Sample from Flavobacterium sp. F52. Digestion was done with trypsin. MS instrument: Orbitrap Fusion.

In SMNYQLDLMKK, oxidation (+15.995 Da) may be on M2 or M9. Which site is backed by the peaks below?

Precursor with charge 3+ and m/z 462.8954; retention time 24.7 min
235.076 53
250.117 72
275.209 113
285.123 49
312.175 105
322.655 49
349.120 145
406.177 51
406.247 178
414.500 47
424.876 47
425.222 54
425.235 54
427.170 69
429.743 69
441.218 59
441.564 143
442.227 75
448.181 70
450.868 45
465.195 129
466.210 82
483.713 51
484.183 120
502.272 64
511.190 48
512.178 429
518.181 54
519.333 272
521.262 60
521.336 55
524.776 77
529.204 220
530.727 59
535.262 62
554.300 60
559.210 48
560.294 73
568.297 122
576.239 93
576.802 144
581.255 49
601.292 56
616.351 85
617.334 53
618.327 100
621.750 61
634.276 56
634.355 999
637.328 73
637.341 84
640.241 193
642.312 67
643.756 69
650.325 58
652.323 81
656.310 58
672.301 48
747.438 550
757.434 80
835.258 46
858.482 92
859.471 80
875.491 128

M2 is the modified position, so the peptide reads SM(ox)NYQLDLMKK. b4 at 512.178, y5 at 634.355 and y6 at 747.438 can be matched with the modification on M2, but not with it on M9.

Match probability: 0.99
Matched peaks:
275.209  y2
406.247  y3
519.333  y4
634.355  y5
747.438  y6
875.491  y7
576.802  y9^2
650.325  y10^2
235.076  b2
349.120  b3
512.178  b4
640.241  b5
616.351  y5-H2O
617.334  y5-NH3
858.482  y7-NH3
429.743  y7-NH3^2
568.297  y9-NH3^2
618.327  y10-CH4SO^2
448.181  b4-CH4SO
576.239  b5-CH4SO
484.183  a4
441.564  precursor-CH4SO^3